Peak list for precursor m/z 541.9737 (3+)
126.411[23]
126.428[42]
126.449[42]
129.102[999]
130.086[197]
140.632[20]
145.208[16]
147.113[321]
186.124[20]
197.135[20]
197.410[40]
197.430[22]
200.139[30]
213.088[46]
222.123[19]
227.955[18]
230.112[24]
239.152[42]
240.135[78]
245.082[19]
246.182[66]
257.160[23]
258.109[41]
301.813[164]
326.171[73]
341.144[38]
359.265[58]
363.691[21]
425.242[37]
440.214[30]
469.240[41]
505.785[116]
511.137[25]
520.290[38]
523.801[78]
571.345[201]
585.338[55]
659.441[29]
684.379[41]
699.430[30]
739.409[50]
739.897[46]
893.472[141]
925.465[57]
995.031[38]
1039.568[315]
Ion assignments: 129.102 y(1)-18, 130.086 y(1)-17, 147.113 y(1), 200.139 internal-AK, 213.088 internal-PD, 230.112 internal-QE-28, 239.152 b(2)-18, 240.135 b(2)-17, 246.182 y(2), 257.160 b(2), 258.109 internal-QE, 326.171 internal-PDL, 341.144 internal-PNE, 359.265 y(3), 425.242 internal-PDLV, 440.214 b(4)-17, 469.240 internal-KPNE, 520.290 y(9)^2+, 571.345 y(5), 585.338 b(5), 684.379 y(12)^2+, 699.430 y(6), 739.409 b(13)^2+, 739.897 y(13)-17^2+, 925.465 b(8), 1039.568 y(9)
Sequence: KQEAKPNEKPDLVK
Confidence: 99%
Precursor error: +0.1 ppm
Backbone bonds with an ion: 7 of 13
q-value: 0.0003
From protein: 40S ribosomal protein S15 (SMACR_00248, A0A8S9A7A4)
Precursor neutral mass: 1622.899 Da
Specificity: one end was not made by the enzyme
Stretches of unproven order: K1-Q2, E3-K5, P6-E8, P10-D11

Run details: Origin (species): Sordaria macrospora. The digest was prepared with trypsin.